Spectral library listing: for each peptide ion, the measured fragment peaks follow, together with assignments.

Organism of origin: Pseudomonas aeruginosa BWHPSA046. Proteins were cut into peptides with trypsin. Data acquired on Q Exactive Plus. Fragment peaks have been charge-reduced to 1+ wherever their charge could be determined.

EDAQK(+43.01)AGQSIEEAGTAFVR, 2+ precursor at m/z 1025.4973
157.1336,9
159.0913,2
175.1189,9 y1
185.1288,4
200.1037,5 int AQ
200.1393,4
201.0871,2 int EA
228.1329,2
274.1871,4 y2
289.1612,17
298.1044,6 b3-H2O
300.1672,2 int QK(+43.01)
315.1307,6 int DAQ
316.1153,5 b3
333.1403,4
354.1775,4
371.1988,3 int AQK(+43.01)
404.1889,4
408.1541,2
421.2568,9 y3
426.1608,13 b4-H2O
443.1896,3
444.1737,4 b4
461.1991,4
492.2959,6 y4
554.2595,3
580.2374,11
593.3401,2 y5
597.2577,18 b5-H2O
615.2764,3 b5
625.2946,2
643.3053,3
650.3640,17 y6
651.2719,4
668.3007,2 b6-H2O
669.2917,5 b6-NH3
721.3961,14 y7
753.2791,3
828.3882,3
850.4439,14 y8
852.4479,2
859.4416,2 y16-NH3 2+
866.3708,4
880.4789,2
881.9568,4
979.4860,34 y9
994.9824,2
995.4935,5
1092.5740,17 y10
1150.5320,2
1174.0457,3
1179.5996,50 y11
1307.6627,12 y12
1329.6278,2
1347.6707,4 y13-NH3
1364.6807,100 y13
1417.6945,4 y14-H2O
1426.1561,5
1435.7161,72 y14
1563.8104,4
1589.7698,4
1590.7986,3
1606.8246,9 y15
2006.9857,25
Reliability: probable